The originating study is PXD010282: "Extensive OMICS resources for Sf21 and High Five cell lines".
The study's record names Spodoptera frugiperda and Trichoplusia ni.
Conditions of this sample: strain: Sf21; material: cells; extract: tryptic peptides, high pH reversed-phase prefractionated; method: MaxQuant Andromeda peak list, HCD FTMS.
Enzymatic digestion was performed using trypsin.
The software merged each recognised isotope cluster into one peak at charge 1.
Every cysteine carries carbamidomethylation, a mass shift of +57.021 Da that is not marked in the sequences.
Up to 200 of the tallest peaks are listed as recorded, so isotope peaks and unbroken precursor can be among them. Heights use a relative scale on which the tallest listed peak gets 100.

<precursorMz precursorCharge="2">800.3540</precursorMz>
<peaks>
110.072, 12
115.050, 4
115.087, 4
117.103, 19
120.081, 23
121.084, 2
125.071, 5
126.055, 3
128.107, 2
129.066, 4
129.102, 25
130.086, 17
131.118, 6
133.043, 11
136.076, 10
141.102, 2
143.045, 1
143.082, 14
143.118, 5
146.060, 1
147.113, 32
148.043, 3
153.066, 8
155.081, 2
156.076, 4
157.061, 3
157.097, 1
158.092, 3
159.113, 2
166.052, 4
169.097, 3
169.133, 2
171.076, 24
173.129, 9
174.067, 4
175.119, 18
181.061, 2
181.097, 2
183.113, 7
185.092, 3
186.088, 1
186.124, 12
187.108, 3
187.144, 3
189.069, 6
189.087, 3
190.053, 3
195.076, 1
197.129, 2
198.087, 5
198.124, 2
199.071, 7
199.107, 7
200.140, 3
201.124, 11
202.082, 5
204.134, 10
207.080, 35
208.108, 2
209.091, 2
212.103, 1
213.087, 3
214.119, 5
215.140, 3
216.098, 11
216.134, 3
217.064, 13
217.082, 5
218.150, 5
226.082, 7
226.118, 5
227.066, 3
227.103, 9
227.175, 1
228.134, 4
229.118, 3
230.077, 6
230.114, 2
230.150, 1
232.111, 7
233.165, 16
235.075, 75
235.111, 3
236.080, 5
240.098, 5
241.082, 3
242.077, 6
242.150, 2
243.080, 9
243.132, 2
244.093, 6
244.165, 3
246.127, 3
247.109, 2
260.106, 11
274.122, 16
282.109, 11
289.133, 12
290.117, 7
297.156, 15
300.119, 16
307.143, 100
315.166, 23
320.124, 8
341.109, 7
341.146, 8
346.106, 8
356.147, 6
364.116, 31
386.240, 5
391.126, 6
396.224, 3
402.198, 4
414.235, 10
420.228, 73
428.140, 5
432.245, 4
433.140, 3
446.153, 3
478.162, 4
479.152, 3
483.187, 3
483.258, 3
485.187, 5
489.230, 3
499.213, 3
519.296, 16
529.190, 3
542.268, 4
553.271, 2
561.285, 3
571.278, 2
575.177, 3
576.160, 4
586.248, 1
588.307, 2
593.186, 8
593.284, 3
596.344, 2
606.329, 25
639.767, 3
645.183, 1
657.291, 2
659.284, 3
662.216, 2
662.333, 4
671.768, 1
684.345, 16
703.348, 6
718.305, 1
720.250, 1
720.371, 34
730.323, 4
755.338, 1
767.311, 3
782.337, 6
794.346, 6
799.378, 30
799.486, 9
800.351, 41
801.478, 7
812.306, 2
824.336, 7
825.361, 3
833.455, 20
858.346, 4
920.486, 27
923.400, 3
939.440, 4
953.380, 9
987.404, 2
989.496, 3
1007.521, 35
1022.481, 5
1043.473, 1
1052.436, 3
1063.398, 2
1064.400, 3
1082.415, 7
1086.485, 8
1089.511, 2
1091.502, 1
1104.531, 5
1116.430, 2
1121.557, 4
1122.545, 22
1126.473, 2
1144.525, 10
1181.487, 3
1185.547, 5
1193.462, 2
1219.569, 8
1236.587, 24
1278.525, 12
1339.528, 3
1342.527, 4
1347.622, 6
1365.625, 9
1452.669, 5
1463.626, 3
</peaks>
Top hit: M(ox)SENDSSLNSVLCK
Match probability: 99%
Alternatives: none in contention
Chemical formula: C62H106N18O27S2; Calculated mass: 1598.6916 Da; Error: +1.1 ppm; Intensity explained: 59%; Bond coverage: 13 of 13; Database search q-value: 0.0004
Fragment annotation: 307.143: y_2, 235.075: b_2, 420.228: y_3, 800.351: precursor^2+, 1007.521: y_9, 207.080: a_2, 720.371: y_6, 147.113: y_1, 364.116: b_3, 920.486: y_8, 606.329: y_5, 129.102: y_1-18, 1236.587: y_11, 171.076: b_2-64, 315.166: internal-SLN, 1122.545: y_10, 833.455: y_7, 130.086: y_1-17, 300.119: b_3-64, 274.122: internal-LC, 519.296: y_4, 297.156: internal-SLN-18, 217.064: b_2-18, 289.133: y_2-18, 201.124: internal-SL, 133.043: C(cam) immonium, 216.098: internal-EN-28, 414.235: internal-LNSV, 1365.625: y_12, 173.129: internal-SL-28, 593.186: b_5, 346.106: b_3-18, 1219.569: y_11-17, 226.082: internal-EN-18, 290.117: y_2-17, 183.113: internal-SL-18, 199.071: internal-SE-18, 230.077: internal-ND, 244.093: internal-EN, 703.348: y_6-17, 1347.622: y_12-18, 236.080: b_2 isotope, 217.082: internal-SE, 1104.531: y_10-18, 202.082: internal-NS, 1452.669: y_13, 478.162: b_4, 228.134: internal-LN, 402.198: internal-SSLN, 576.160: b_5-17, 169.097: internal-SV-18, 187.108: internal-SV, 446.153: internal-SEND, 189.087: internal-SE-28, 200.140: internal-LN-28, 575.177: b_5-18, 529.190: b_5-64, 246.127: internal-LC-28, 159.113: internal-SV-28, 1063.398: b_10-18